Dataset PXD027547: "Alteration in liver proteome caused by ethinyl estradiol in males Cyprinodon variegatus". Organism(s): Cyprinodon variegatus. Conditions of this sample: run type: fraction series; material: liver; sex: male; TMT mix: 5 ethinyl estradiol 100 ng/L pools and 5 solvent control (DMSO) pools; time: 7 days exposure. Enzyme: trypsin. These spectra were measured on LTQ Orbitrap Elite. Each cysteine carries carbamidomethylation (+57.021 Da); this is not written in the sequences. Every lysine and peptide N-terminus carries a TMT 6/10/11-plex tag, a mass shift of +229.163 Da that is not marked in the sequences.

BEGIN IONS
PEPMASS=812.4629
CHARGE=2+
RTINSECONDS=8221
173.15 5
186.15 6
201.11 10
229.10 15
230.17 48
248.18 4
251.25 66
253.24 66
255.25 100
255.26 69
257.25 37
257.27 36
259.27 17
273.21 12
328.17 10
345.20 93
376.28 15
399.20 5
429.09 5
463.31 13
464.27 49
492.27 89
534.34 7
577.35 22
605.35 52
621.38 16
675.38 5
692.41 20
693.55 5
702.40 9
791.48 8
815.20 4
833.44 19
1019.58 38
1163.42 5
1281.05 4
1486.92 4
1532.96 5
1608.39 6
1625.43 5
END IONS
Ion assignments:
y1 +K	376.28
y2 +S	463.31
y3 +A	534.34
y4 +S	621.38
y5 +A	692.41
y6 +V	791.48
y8 +PM	1019.58
b1 +D	345.20
b2 +F	492.27
b3 +L	605.35
b4 +P	702.40
b5 +M	833.44
a2	464.27
a3	577.35
internal-PM-CO	201.11
internal-PM	229.10
internal-PMV	328.17
internal-PMVA	399.20
cleaved tag	230.17
Suggested sequence: DFLPMVASASK
Chance of being right: 0.99
Other possibilities: none
PTMs: only the fixed ones; Elemental formula: C68[13C]8H124N14[15N]2O20S; Theoretical neutral mass: 1622.9108 Da; Error: +0.3 ppm; Bond coverage: 10 of 10; Source protein: Dihydropyrimidine dehydrogenase [NADP(+)] (A0A3Q2ED11); Location: 308-318; Stretches of unproven order: none